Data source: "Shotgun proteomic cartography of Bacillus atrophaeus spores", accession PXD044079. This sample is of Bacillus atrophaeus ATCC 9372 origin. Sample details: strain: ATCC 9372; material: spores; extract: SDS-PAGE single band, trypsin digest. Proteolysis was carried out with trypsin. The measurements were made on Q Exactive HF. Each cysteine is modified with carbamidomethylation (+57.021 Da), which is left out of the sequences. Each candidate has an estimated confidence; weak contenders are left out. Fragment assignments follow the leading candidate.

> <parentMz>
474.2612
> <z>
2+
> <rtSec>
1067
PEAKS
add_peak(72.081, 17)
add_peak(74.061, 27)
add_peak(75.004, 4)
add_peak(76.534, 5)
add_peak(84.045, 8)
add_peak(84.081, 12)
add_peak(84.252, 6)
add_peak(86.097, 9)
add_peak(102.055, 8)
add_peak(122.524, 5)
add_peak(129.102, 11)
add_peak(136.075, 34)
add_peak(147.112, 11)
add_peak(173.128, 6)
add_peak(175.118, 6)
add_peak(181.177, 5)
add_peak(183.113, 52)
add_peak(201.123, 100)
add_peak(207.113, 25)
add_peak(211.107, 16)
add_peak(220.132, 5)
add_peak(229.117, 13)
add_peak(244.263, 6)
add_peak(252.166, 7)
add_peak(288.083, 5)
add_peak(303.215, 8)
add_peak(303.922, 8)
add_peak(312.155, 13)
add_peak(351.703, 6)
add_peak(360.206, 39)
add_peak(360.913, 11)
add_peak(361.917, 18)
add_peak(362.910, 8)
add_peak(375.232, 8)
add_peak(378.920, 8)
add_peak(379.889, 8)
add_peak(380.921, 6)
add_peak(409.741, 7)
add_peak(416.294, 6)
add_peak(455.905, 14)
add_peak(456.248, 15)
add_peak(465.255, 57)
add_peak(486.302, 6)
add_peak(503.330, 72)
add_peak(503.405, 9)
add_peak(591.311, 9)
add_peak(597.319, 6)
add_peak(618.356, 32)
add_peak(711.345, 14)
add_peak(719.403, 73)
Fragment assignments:
y1	147.112
y3	416.294
y4	503.330
y4^2	252.166
y5	618.356
y6	719.403
y6^2	360.206
y7^2	409.741
b2	229.117
y1-18	129.102
y4-17	486.302
b2-18	211.107
b3-18	312.155
a1	102.055
a2	201.123
prec-18^2	465.255
immonium V	72.081
immonium T	74.061
immonium E-18	84.045
immonium K-17	84.081
immonium L/I	86.097
Potential peptides:
- EVTDSRLK (prob. 99%)
Mods: none; Chemical formula: C39H70N12O15; Precursor mass error: -0.5 ppm; Intensity explained: 63%; Backbone bonds with an ion: 6 of 7; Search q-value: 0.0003; Protein match: Spore coat protein F (BATR1942_18365, A0ABN3ZF13); Taxon: Bacillus atrophaeus; Precursor neutral mass: 946.508 Da